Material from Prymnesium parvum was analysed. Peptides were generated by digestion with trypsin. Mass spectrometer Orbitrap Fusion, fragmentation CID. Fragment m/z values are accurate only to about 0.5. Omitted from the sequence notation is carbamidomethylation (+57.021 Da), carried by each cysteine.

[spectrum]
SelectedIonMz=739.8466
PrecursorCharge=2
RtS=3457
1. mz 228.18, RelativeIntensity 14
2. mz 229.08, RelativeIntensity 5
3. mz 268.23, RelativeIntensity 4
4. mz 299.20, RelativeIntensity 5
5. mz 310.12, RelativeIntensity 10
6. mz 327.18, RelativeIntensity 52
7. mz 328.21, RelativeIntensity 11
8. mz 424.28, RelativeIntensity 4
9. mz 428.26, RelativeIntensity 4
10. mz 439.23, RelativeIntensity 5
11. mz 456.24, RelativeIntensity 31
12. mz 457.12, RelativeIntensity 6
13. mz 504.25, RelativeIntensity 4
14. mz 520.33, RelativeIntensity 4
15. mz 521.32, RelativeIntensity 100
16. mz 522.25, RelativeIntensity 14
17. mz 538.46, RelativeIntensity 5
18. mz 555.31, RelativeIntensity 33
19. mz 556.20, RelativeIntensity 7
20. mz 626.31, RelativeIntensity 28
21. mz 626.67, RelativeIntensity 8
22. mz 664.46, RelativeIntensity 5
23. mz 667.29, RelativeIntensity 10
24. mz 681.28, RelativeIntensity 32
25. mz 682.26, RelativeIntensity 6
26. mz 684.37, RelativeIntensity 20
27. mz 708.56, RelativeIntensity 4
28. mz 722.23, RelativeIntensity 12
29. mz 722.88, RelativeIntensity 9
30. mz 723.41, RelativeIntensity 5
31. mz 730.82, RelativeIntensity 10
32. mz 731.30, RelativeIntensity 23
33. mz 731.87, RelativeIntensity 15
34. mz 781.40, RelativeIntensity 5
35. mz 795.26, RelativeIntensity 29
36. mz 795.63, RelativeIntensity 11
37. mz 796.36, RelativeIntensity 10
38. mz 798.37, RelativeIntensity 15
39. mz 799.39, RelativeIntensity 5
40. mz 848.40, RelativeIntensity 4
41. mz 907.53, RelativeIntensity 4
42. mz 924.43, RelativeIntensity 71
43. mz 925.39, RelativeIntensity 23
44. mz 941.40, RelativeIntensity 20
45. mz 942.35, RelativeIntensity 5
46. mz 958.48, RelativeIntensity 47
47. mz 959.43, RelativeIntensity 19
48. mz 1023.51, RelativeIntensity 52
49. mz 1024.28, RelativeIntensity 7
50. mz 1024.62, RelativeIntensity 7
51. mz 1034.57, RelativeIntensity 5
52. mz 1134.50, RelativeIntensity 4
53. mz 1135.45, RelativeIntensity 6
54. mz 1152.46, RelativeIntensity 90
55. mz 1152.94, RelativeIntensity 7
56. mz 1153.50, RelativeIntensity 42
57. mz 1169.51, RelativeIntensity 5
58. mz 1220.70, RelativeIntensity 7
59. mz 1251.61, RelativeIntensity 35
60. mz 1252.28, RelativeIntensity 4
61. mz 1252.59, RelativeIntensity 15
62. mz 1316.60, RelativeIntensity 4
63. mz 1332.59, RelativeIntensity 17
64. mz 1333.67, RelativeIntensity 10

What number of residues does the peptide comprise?
Length: 12 residues.

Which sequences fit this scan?
NLVEVENCPNYK, 99%

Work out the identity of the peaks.
b2 228.18
a3 299.20
y2 or b3-NH3 310.12
b3 327.18
y3 424.28
a4 428.26
b4-NH3 439.23
b4 456.24
b4 isotope 457.12
y4-NH3 504.25
y4 521.32
y4 isotope 522.25
b5 555.31
b5 isotope 556.20
y10++ 626.31
b6-NH3 667.29
y5 681.28
y5 isotope 682.26
b6 684.37
precursor-H2O++ 730.82
b7-NH3 781.40
y6 795.26
b7 798.37
b7 isotope 799.39
y7 924.43
y7 isotope 925.39
b8-NH3 941.40
b8-NH3 isotope 942.35
b8 958.48
b8 isotope 959.43
y8 1023.51
y9-H2O 1134.50
y9-NH3 1135.45
y9 1152.46
b10 1169.51
y10 1251.61
b11 1332.59
b11 isotope 1333.67

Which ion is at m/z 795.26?
The signal at m/z 795.26 is annotated y6: the last 6 residues (NCPNYK), charge 1+.